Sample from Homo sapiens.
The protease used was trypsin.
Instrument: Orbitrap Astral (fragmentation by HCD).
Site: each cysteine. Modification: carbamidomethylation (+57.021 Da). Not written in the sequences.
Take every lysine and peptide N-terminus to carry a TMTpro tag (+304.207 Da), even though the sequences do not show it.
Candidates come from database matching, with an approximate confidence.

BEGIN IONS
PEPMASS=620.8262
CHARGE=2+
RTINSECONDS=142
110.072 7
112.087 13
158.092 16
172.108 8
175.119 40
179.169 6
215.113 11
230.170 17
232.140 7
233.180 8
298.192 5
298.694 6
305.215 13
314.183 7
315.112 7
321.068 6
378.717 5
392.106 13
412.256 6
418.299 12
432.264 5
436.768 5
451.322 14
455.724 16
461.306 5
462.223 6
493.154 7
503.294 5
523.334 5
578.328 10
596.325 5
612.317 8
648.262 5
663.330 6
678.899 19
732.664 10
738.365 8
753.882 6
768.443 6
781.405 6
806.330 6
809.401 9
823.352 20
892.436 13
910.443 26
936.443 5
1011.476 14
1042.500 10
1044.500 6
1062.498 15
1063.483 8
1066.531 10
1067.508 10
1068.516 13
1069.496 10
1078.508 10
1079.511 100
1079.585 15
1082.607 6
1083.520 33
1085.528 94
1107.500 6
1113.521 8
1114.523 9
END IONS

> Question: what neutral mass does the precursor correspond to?
1239.638 Da, which is the difference m/z − 1.00728 multiplied by 2.

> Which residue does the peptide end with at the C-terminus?
R, that is, arginine.

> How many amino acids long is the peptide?
Residues: 8.

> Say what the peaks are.
112.087: R-NH3 immonium
158.092: y1-NH3
175.119: y1
215.113: y2-NH3
232.140: y2
305.215: tag ion
314.183: y3-NH3
392.106: internal CCA
418.299: b1
432.264: y4
493.154: internal CCAT
503.294: y5
578.328: b2
612.317: precursor-NH3(2+)
663.330: y6
738.365: b3
781.405: a4
806.330: y7-NH3
809.401: b4
823.352: y7
892.436: b5-H2O
910.443: b5
1066.531: b7

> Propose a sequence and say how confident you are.
LCCATVGR
Assignment confidence: high, 99%

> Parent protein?
Fibrillin-1 (FBN1, P35555), residues 208 to 215 (other genes whose proteins hold it: 1).

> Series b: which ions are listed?
b1, b2, b3, b4, b5 and b7.

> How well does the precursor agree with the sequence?
The deviation from the calculated m/z of 620.8267 is -0.8 ppm.

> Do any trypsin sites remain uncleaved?
Missed sites: 0.